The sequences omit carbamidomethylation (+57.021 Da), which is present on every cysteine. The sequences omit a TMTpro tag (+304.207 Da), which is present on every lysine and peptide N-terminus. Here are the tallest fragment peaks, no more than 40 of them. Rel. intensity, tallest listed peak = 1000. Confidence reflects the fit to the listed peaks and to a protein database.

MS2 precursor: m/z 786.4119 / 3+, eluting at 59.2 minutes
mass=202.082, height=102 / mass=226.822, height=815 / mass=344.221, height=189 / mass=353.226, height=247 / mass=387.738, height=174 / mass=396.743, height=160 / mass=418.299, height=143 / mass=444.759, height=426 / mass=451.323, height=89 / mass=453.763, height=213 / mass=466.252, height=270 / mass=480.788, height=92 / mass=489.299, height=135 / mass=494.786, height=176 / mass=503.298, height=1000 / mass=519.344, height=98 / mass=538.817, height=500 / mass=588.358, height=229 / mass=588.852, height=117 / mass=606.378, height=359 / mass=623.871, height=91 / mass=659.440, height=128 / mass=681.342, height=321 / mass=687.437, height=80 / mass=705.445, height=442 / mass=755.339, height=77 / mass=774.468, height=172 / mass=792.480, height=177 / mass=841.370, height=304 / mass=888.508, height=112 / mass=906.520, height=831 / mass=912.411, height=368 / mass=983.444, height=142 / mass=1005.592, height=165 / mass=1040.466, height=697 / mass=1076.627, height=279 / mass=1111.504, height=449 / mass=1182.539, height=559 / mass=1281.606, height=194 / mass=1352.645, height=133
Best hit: ITSVSNVAVAAGAACGGTPHGR - 0.99
Error: -4.4 ppm
Share of listed intensity explained: 57%
Source protein: Cell wall surface anchor family protein (Bd2872, Q6MJA9)
Residues: 565-586
Taxon: Bdellovibrio bacteriovorus
Measured neutral mass: 2356.214 Da
Assigned peaks: 906.520 -> b6+, 1040.466 -> y11+, 1182.539 -> y13+, 1111.504 -> y12+, 705.445 -> b4+, 912.411 -> y9+, 606.378 -> b3+, 681.342 -> y7+, 841.370 -> y8+, 1076.627 -> b8+, 466.252 -> y4+, 1281.606 -> y14+, 792.480 -> b5+, 774.468 -> b5-H2O+, 1005.592 -> b7+, 418.299 -> b1+, 983.444 -> y10+, 1352.645 -> y15+, 888.508 -> b6-H2O+, 202.082 -> internal SN, 519.344 -> b2+, 687.437 -> b4-H2O+

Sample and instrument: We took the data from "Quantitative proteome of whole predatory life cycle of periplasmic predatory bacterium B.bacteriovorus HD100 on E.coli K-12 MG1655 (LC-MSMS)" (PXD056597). The sample is from Bdellovibrio bacteriovorus HD100. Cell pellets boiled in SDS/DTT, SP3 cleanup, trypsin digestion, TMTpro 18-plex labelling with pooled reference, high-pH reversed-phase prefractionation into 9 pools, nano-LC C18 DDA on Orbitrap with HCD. Digestion enzyme: trypsin. Source instrument: Orbitrap Fusion Lumos.